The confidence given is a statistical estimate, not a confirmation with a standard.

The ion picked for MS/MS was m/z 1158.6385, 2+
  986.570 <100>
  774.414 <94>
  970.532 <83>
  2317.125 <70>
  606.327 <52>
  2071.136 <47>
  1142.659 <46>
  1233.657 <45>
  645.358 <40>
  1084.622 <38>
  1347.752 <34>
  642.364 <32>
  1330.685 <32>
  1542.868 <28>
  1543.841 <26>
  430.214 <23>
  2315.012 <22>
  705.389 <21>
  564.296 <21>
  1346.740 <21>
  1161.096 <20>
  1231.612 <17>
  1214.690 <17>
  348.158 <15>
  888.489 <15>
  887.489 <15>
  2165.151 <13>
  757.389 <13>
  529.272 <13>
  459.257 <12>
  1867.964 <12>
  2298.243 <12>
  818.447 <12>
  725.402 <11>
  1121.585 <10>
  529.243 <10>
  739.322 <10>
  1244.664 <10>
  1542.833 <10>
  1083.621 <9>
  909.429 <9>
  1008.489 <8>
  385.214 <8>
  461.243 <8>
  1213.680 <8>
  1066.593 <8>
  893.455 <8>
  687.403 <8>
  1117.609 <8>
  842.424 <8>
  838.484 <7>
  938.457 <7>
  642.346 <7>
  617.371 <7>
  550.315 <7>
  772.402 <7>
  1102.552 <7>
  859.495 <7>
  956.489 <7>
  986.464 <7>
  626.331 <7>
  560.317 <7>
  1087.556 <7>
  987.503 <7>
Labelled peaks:
348.158,b3
461.243,b4
606.327,y6
617.371,a6
645.358,b6
705.389,y7
859.495,a8
887.489,b8
888.489,b8 13C
986.570,y10
1142.659,y12
1213.680,y13
1231.612,b12
1330.685,b13
Candidates, best first: {"FAELLALESEAGVPALVGPSAFK": "80%", "FAELLAELSEAGVPALVGPSAFK": "10%"}

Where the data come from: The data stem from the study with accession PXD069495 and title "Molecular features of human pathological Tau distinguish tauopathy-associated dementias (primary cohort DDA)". The biological material was derived from Homo sapiens. Sample details: material: cerebral cortex; clinical group: Alzheimer disease; extract: sarkosyl-insoluble fraction. Proteins were cut into peptides with trypsin. For these measurements the instrument was timsTOF Pro.